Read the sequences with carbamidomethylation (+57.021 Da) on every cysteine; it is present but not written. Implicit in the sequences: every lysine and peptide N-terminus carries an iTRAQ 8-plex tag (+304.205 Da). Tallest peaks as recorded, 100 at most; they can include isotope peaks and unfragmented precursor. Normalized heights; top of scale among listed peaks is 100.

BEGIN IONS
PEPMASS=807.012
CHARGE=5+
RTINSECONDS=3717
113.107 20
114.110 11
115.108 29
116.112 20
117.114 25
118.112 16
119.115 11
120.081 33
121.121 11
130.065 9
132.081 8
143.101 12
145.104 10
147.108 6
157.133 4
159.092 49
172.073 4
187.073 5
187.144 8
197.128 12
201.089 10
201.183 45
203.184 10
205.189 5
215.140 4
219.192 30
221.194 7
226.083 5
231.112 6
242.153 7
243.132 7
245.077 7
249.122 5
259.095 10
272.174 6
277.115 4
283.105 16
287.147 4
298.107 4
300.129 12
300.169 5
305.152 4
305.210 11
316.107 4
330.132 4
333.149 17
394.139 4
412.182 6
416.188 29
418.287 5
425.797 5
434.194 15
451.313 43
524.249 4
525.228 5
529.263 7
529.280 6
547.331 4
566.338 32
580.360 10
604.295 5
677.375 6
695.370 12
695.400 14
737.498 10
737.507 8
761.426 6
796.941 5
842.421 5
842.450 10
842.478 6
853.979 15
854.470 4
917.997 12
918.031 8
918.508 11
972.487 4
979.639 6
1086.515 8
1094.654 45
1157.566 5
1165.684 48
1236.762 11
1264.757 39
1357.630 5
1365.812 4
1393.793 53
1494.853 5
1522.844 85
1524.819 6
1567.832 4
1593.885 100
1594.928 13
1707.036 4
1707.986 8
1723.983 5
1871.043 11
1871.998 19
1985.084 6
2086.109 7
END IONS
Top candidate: KIDDAIEQAIQWLDANQLAEADEFEDK
Assignment confidence: very likely
Close rivals: nothing close
Theoretical neutral mass: 4030.0939 Da
Intensity explained: 33%
Peptide ends: one end was not made by the enzyme
Fragment assignments: 113.107 = reporter, 114.110 = reporter, 115.108 = reporter, 116.112 = reporter, 117.114 = reporter, 118.112 = reporter, 119.115 = reporter, 121.121 = reporter, 159.092 = imm. W, 305.210 = whole tag, 425.797 = b(2)(2+), 451.313 = y(1), 566.338 = y(2), 677.375 = y(3)-H2O, 695.370 = y(3), 737.507 = b(1), 761.426 = b(8)(2+), 796.941 = b(9)(2+), 842.450 = y(4), 1086.515 = y(6), 1157.566 = y(7), 1236.762 = a(6), 1264.757 = b(6), 1357.630 = y(9), 1365.812 = a(7), 1393.793 = b(7)

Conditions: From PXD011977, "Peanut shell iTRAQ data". The specimen is from Arachis hypogaea. Experimental condition: run type: fraction series; material: shell; extract: high-pH reversed-phase peptide fraction; itraq channels: mixed treatment conditions. Protease for the digest: trypsin. The experiment used TripleTOF 5600 as its mass spectrometer.